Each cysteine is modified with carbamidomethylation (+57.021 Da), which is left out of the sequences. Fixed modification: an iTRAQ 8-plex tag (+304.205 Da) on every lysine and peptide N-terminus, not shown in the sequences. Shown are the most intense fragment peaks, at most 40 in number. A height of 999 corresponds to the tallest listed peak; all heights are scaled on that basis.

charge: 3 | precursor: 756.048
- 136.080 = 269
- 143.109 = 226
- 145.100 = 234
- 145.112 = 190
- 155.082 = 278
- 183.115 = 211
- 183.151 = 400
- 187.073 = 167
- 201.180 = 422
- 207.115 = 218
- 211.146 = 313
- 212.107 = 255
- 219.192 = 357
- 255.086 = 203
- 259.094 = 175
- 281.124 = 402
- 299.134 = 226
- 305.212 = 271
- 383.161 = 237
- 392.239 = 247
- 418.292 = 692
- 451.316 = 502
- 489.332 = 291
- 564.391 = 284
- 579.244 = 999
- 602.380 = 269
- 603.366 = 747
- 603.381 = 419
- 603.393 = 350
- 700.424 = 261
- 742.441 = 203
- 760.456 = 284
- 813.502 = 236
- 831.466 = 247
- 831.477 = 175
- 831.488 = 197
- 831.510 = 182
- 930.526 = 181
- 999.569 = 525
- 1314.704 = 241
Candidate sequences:
#1 IAGGPLGEVTDPLYPGGSFD, 0.90
Modified residues: only the fixed ones; Calculated monoisotopic mass: 2265.1472 Da; Matched intensity: 33%; Bonds covered: 8 of 19; Observed mass: 2265.122 Da
Annotation: {"int PGGS": 299.134, "intact tag": 305.212, "b1": 418.292, "b2": 489.332, "y6": 579.244, "b4": 603.381, "b5": 700.424, "b6": 813.502, "b8": 999.569, "b11": 1314.704}

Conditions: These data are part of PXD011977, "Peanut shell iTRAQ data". The sample comes from Arachis hypogaea. Enzyme used for proteolysis: trypsin. Instrument used: TripleTOF 5600.